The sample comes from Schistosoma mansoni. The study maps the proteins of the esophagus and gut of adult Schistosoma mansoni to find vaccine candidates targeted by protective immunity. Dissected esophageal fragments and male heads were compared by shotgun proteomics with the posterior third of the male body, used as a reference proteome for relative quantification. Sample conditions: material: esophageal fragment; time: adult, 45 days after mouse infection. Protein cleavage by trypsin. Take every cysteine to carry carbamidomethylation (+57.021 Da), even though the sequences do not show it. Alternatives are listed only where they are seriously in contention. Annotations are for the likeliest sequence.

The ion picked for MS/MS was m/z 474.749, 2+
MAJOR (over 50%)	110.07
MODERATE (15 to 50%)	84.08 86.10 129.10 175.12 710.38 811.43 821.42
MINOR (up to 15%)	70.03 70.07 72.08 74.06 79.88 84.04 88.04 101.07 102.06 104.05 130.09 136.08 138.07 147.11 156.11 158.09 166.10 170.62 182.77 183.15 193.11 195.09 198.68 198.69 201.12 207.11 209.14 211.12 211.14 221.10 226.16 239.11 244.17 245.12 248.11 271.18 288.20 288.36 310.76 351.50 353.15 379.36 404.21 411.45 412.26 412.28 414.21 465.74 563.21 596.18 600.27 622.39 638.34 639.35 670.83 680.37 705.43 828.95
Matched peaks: {"74.06": "imm(T)", "86.10": "imm(L/I)", "110.07": "imm(H)", "136.08": "imm(Y)", "158.09": "y1-NH3", "175.12": "y1", "211.12": "a2", "221.10": "b2-H2O", "239.11": "b2", "271.18": "y2-NH3", "288.20": "y2", "465.74": "precursor-H2O++", "639.35": "y5", "710.38": "y6", "811.43": "y7"}
Rank 1: HTATSYLR
Conf.: 99%
Modified residues: none
Molecular formula: C41H65N13O13
Bond coverage: 5 of 7
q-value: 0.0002